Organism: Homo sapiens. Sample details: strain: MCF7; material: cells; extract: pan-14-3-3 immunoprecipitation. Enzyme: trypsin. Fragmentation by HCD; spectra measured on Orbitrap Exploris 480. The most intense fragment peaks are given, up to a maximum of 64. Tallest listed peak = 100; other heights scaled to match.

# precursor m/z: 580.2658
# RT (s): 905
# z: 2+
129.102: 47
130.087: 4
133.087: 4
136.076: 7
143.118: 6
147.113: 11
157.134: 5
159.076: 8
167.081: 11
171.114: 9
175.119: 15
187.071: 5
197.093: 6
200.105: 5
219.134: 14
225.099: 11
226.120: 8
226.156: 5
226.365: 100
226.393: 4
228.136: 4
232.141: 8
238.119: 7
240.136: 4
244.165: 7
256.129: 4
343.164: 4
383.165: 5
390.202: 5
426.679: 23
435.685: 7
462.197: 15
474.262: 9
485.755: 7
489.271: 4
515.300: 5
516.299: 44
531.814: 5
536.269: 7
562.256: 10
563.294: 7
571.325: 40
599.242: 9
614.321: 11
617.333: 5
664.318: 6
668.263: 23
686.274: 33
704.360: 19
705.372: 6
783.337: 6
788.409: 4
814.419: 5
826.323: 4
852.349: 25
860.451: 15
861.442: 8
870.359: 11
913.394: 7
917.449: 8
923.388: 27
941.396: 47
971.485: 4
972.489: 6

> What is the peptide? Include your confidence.
SHSESASPSALS
Confidence in the match: confident, 99%

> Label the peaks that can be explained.
mz,ion
219.134,y2
225.099,b2
599.242,b6
686.274,b7
870.359,b9
435.685,b9^2
941.396,b10
668.263,b7-H2O
383.165,b8-H2O^2
852.349,b9-H2O
426.679,b9-H2O^2
923.388,b10-H2O
462.197,b10-H2O^2
238.119,internal ASP-H2O
256.129,internal ASP
343.164,internal SASP

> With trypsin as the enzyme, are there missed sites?
There are none.

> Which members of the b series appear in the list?
b2, b6, b7, b9 and b10.